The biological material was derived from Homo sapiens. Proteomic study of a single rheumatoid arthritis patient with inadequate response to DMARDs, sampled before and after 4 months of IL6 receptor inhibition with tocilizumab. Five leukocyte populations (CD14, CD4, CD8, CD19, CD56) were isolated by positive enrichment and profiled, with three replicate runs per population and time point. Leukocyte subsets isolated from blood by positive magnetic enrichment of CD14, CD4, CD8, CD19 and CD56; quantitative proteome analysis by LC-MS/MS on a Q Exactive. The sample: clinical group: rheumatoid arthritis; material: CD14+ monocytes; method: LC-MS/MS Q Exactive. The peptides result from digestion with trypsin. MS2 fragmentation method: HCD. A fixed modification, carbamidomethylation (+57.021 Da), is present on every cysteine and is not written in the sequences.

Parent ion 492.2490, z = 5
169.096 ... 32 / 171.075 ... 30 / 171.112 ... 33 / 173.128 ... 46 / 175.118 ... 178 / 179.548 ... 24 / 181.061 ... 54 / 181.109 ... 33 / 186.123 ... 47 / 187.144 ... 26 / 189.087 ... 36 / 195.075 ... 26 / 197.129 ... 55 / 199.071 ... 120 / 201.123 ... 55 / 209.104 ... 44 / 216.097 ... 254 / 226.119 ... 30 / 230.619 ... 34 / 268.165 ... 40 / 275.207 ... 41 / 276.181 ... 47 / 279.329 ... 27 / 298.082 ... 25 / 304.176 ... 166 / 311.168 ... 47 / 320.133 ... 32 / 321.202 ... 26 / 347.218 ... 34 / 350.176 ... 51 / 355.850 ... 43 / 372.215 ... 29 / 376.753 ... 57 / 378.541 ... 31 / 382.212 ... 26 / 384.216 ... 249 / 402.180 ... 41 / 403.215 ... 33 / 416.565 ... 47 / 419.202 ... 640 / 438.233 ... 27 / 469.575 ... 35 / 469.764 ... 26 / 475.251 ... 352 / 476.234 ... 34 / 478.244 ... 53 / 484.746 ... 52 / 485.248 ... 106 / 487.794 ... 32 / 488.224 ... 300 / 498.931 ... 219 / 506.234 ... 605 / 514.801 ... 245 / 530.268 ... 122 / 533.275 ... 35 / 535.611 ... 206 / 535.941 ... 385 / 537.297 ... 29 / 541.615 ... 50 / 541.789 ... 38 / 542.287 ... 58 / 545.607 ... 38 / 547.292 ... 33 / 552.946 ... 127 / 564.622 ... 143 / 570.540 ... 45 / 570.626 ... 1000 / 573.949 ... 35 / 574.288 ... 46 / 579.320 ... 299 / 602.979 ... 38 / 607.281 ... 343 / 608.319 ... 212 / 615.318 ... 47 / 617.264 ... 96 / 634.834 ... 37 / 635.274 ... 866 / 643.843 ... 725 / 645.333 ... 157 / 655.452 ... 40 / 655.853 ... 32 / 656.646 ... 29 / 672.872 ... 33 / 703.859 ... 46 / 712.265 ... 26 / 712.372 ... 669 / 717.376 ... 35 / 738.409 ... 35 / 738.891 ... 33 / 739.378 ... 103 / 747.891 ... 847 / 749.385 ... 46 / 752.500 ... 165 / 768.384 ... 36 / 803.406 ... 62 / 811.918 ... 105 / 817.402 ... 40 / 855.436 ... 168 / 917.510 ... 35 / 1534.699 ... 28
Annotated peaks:
- 175.12: y1
- 514.80: y8²⁺
- 579.32: y9²⁺
- 643.84: y10²⁺
- 712.37: y11²⁺
- 475.25: y11³⁺
- 747.89: y12²⁺
- 498.93: y12³⁺
- 811.92: y13²⁺
- 541.62: y13³⁺
- 855.44: y14²⁺
- 570.63: y14³⁺
- 608.32: y15³⁺
- 304.18: b2
- 419.20: b3
- 506.23: b4
- 635.27: b5
- 634.83: y10-H2O²⁺
- 703.86: y11-NH3²⁺
- 738.89: y12-H2O²⁺
- 739.38: y12-NH3²⁺
- 803.41: y13-NH3²⁺
- 402.18: b3-NH3
- 488.22: b4-H2O
- 617.26: b5-H2O
- 276.18: a2
- 607.28: a5
- 173.13: int LS-CO
- 181.11: int AH-CO
- 201.12: int LS
- 209.10: int AH
- 216.10: int SQ
- 485.25: int EAQR
Likeliest peptide: RFDSELSQAHEEAQREKLQR
Probability correct: 99%
Molecular formula: C102H165N35O36
Matched intensity: 70%
Order taken from the database: R1-F2, A13-Q19